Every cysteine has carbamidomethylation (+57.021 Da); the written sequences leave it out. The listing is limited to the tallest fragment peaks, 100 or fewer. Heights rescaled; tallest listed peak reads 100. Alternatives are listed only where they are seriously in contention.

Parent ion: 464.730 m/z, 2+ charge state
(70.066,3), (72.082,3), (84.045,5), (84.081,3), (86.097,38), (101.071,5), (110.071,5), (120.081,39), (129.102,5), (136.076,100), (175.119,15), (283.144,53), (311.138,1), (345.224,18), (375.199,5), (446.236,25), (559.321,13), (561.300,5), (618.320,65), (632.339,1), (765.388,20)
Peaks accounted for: 86.097: L/I immonium, 120.081: F immonium, 136.076: Y immonium, 175.119: y1, 283.144: a2, 311.138: b2, 345.224: y3, 561.300: y5, 618.320: y6, 765.388: y7
Putative IDs:
- YFGTDGIR | 0.99
Intensity explained: 83%; Backbone bonds with an ion: 5 of 7; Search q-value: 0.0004; Taxon: Pseudomonas putida; Stretches of unproven order: T4-D5, G6-I7

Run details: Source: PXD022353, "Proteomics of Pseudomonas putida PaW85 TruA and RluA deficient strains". Source species: Pseudomonas putida KT2440. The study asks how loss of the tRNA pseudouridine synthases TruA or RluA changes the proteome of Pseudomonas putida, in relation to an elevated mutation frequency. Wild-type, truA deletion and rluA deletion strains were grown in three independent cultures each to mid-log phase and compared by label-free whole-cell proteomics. Experimental condition: strain: PaW85 (KT2440 isogenic); material: whole cells; genotype: wild type; medium: M9 glucose + casamino acids; time: mid-log phase. Digestion enzyme: trypsin. Instrument = LTQ Orbitrap XL.